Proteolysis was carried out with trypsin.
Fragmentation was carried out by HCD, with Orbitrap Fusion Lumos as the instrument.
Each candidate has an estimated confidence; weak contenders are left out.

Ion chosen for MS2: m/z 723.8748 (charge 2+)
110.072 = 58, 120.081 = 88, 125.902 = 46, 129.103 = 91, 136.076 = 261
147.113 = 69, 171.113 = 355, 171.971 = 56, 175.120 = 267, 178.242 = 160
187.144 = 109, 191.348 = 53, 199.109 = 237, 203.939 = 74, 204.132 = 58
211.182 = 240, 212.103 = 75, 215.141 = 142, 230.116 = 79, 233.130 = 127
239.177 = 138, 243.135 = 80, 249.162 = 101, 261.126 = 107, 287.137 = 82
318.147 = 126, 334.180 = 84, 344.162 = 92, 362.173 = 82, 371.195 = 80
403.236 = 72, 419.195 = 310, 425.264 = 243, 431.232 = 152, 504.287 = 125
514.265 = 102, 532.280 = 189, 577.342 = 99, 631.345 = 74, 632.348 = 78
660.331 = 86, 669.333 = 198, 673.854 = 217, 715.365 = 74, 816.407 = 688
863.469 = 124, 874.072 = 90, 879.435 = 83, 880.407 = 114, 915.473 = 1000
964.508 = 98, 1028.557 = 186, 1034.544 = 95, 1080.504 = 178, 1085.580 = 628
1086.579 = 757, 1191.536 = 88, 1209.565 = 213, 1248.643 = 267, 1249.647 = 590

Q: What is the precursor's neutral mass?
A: Applying (m/z − 1.00728) × 2 yields 1445.735 Da.

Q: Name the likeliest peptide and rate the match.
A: TPYGIVFEDIHR
Probability correct: 99%

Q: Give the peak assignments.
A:
175.120: y1
425.264: y3
669.333: y5
816.407: y6
915.473: y7
1028.557: y8
1085.580: y9
1248.643: y10
199.109: b2
362.173: b3
419.195: b4
532.280: b5
631.345: b6
344.162: b3-H2O
514.265: b5-H2O
171.113: a2
334.180: a3
504.287: a5
715.365: precursor-NH3²⁺
233.130: int PY-CO
261.126: int PY
318.147: int PYG
431.232: int PYGI
110.072: imm(H)
120.081: imm(F)
136.076: imm(Y)
1086.579: y9 iso1

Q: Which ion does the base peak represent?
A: m/z 915.473 is labelled y7, which refers to the last 7 residues (VFEDIHR), charge 1+.